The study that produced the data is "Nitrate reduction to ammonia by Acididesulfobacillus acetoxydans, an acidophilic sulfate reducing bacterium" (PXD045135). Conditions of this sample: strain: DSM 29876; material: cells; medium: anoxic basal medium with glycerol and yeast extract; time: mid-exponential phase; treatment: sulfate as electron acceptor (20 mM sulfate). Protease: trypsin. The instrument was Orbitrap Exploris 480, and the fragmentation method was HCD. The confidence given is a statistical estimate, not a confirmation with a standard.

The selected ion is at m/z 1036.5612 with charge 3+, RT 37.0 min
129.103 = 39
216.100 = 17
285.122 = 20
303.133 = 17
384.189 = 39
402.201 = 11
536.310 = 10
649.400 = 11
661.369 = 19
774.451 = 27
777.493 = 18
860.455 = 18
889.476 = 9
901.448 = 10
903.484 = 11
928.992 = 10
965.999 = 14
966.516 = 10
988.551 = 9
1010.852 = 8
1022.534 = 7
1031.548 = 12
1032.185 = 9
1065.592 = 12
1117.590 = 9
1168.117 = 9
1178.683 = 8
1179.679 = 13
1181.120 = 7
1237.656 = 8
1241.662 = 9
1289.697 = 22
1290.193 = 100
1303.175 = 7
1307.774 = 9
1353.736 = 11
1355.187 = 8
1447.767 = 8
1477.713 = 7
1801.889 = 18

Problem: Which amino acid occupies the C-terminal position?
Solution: That is arginine (R).

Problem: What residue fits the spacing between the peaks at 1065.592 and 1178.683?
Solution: For a gap of 113.091, the match is leucine or isoleucine (L/I), with residue mass 113.084.

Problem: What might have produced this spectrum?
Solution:
1. SQSVKPPELVIKPVQNDMEVDIPEFLR, probability 0.99

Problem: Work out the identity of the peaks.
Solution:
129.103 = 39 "unknown"
216.100 = 17 "b2+"
285.122 = 20 "b3-H2O+"
303.133 = 17 "b3+"
384.189 = 39 "b4-H2O+"
402.201 = 11 "b4+"
536.310 = 10 "internal PPELV"
649.400 = 11 "internal PPELVI"
661.369 = 19 "y5+"
774.451 = 27 "y6+"
777.493 = 18 "unknown"
860.455 = 18 "unknown"
889.476 = 9 "y7+"
901.448 = 10 "y15++"
903.484 = 11 "unknown"
928.992 = 10 "unknown"
965.999 = 14 "unknown"
966.516 = 10 "b9+"
988.551 = 9 "y8+"
1010.852 = 8 "unknown"
1022.534 = 7 "unknown"
1031.548 = 12 "unknown"
1032.185 = 9 "unknown"
1065.592 = 12 "b10+"
1117.590 = 9 "y9+"
1168.117 = 9 "unknown"
1178.683 = 8 "b11+"
1179.679 = 13 "unknown"
1181.120 = 7 "unknown"
1237.656 = 8 "unknown"
1241.662 = 9 "unknown"
1289.697 = 22 "y22++"
1290.193 = 100 "unknown"
1303.175 = 7 "unknown"
1307.774 = 9 "unknown"
1353.736 = 11 "y23++"
1355.187 = 8 "unknown"
1447.767 = 8 "unknown"
1477.713 = 7 "y12+"
1801.889 = 18 "y15+"

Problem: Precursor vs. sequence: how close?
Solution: Calc. m/z 1036.5530, error +7.9 ppm.

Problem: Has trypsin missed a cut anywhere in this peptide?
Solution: Zero missed sites.

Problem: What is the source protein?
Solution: Cell division protein FtsZ (ftsZ, A0A8S0WHS3), residues 320 to 346.

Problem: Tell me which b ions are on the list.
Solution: b2, b3, b4, b9, b10 and b11.